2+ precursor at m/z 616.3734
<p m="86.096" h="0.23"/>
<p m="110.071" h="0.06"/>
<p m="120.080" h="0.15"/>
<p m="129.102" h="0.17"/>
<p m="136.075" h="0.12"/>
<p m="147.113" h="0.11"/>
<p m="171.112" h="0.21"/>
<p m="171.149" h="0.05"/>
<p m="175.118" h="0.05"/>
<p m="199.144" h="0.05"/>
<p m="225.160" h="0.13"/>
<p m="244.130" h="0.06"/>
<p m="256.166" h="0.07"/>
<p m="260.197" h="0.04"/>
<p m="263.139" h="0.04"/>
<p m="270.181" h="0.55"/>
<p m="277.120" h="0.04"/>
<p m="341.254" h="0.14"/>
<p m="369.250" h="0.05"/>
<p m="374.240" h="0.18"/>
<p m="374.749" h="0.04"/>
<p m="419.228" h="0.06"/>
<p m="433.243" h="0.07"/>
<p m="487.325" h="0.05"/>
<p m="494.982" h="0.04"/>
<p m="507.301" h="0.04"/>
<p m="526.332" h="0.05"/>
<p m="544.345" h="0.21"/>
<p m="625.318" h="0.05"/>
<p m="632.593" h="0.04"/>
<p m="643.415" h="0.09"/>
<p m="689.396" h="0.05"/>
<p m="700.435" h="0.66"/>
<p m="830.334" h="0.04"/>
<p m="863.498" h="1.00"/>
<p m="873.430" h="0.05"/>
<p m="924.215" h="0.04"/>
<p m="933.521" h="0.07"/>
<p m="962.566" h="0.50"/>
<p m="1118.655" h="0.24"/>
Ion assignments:
- y(1) +K, 147.113
- y(2) +I, 260.197
- y(4) +GG, 374.240
- y(5) +I, 487.325
- y(6) +G, 544.345
- y(7) +V, 643.415
- y(8) +G, 700.435
- y(9) +Y, 863.498
- y(10) +V, 962.566
- y(12) +GV, 1118.655
- b(2) +IG, 171.112
- b(3) +V, 270.181
- b(4) +V, 369.250
- y(1)-H2O, 129.102
- a(4), 341.254
- int VV-CO, 171.149
- int VV, 199.144
- int GVV, 256.166
- int VY, 263.139
- int GVVY, 419.228
- Imm-L/I, 86.096
- Imm-Y, 136.075
Match: IGVVYGVGIGGIK
Estimated confidence: almost certain
Formula: C58H98N14O15
Theoretical neutral mass: 1230.7336 Da

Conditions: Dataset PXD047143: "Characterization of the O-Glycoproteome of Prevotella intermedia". organism=Prevotella intermedia ATCC 25611 = DSM 20706. The sample: strain: ATCC 25611. Protease used: trypsin. Source instrument: Orbitrap Fusion Lumos.